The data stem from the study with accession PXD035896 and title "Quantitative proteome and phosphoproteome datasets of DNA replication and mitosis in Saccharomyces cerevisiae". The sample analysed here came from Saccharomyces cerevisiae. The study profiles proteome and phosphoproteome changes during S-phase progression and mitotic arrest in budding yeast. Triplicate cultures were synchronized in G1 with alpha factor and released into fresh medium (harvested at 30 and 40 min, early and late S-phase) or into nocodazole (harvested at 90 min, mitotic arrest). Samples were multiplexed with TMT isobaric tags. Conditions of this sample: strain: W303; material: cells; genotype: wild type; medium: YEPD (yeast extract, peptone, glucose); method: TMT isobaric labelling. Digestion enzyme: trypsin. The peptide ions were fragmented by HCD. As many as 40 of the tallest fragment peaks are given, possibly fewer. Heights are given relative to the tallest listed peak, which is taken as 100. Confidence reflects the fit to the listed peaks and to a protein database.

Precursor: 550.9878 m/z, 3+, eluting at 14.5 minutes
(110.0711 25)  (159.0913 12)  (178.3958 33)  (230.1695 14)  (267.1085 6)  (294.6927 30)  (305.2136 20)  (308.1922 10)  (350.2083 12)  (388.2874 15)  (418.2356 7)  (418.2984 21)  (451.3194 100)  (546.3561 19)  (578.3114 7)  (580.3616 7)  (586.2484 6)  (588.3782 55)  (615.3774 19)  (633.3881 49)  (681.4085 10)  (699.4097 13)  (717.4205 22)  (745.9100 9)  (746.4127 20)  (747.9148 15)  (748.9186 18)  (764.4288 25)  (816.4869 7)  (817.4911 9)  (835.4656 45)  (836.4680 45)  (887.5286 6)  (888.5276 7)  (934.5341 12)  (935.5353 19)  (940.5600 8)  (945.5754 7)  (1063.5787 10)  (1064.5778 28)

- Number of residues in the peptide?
  9 residues long.

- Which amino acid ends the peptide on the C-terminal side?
  Residue: lysine (K).

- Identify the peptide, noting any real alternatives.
  [TMTpro]-LQSMAVEHK[TMTpro] (0.99)

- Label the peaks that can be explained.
  451.3194 y1
588.3782 y2
633.3881 b3
836.4680 b5 iso1
835.4656 b5
294.6927 y2++
764.4288 b4
110.0711 imm. H
717.4205 y3
418.2984 b1
305.2136 intact tag
746.4127 b4-H2O
546.3561 b2
615.3774 b3-H2O
699.4097 y3-H2O
350.2083 y3-H2O++
934.5341 b6
1063.5787 b7
816.4869 y4
267.1085 int(EH)
887.5286 y5

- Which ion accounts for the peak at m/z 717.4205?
  For m/z 717.4205, the assignment is y3: the last 3 residues (EHK), charge 1+.